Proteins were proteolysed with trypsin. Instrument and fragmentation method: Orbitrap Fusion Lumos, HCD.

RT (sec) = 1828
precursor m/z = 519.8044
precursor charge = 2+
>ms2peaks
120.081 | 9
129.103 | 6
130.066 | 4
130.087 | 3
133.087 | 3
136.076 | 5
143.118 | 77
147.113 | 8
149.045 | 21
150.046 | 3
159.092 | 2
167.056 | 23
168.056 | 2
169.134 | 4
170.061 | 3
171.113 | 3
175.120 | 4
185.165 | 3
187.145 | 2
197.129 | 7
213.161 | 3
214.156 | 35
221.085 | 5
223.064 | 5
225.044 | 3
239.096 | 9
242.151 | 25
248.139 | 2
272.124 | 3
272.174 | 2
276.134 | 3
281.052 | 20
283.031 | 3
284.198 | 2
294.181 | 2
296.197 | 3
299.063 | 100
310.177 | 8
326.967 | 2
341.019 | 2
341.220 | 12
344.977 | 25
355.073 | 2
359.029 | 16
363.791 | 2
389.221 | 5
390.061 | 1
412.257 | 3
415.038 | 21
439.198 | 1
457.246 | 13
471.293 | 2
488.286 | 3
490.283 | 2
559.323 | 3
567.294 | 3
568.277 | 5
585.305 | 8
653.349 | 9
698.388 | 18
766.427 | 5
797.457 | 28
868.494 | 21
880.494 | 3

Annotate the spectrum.
147.113 = y1, 310.177 = y2, 457.246 = y3, 585.305 = y4, 698.388 = y5, 797.457 = y6, 868.494 = y7, 171.113 = b1, 242.151 = b2, 341.220 = b3, 129.103 = y1-H2O, 130.087 = y1-NH3, 567.294 = y4-H2O, 568.277 = y4-NH3, 143.118 = a1, 214.156 = a2, 185.165 = internal-VL-CO, 213.161 = internal-VL, 248.139 = internal-QF-CO, 276.134 = internal-QF, 284.198 = internal-AVL, 389.221 = internal-LQF, 412.257 = internal-AVLQ, 439.198 = internal-QFY, 488.286 = internal-VLQF, 120.081 = imm. F, 136.076 = imm. Y

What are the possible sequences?
- (+57.02)-LAVLQFYK - strong

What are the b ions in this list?
b1, b2 and b3.

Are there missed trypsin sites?
Zero missed sites.

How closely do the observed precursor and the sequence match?
From the calculated m/z, 519.8028, an error of +3.2 ppm follows.

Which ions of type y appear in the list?
y1, y2, y3, y4, y5, y6 and y7.